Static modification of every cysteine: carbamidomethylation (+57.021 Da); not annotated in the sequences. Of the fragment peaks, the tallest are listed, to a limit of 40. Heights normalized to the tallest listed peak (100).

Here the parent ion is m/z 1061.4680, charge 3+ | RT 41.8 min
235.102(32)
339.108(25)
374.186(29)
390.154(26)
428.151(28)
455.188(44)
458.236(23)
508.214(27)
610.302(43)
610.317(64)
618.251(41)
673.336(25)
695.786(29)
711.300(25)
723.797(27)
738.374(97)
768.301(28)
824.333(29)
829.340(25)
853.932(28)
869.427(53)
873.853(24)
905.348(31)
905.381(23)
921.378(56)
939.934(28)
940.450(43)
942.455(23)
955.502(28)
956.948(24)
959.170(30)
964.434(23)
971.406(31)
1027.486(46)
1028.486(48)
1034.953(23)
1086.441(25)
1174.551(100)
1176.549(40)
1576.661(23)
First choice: NNPEYSSFFGVM[Oxidation]GASSAM[Oxidation]VFSAMGAAYGTAK
Confidence in the match: highly likely
Formula: C139H204N34O46S3; Calculated mass: 3181.3831 Da; Precursor mass error: -0.3 ppm; Observed mass: 3181.382 Da; Order not shown by the fragments: N1-E4, S6-F9, G10-V19, G24-A25, A26-K31
Explained peaks: 455.188 -> b4, 610.317 -> y6, 618.251 -> b5, 711.300 -> int. PEYSSF, 738.374 -> y8, 869.427 -> y9, 921.378 -> b8-H2O, 940.450 -> y10, 1027.486 -> y11, 1028.486 -> y11 M+1, 1086.441 -> b9, 1174.551 -> y12

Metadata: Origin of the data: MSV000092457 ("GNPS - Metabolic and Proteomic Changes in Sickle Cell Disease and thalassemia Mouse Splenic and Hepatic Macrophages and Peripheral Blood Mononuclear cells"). Taxonomy: Mus musculus. The study asks how macrophage metabolism and proteome are reprogrammed in two mouse models of beta-globin disorders: Berkeley sickle cell mice (Berk-ss) and beta-thalassemia mice (Hbbth3/+). Both are compared with background C57BL6/J mice. Spleen macrophages, liver macrophages and peripheral blood mononuclear cells were profiled by metabolomics and proteomics. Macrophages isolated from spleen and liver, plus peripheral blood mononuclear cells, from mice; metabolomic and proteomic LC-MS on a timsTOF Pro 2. Recorded for this sample: material: spleen macrophages; health: beta-thalassemia; genotype: Hbbth3/+ (heterozygous beta1/beta2 globin deletion). Enzyme used for proteolysis: trypsin. MS instrument: timsTOF Pro 2.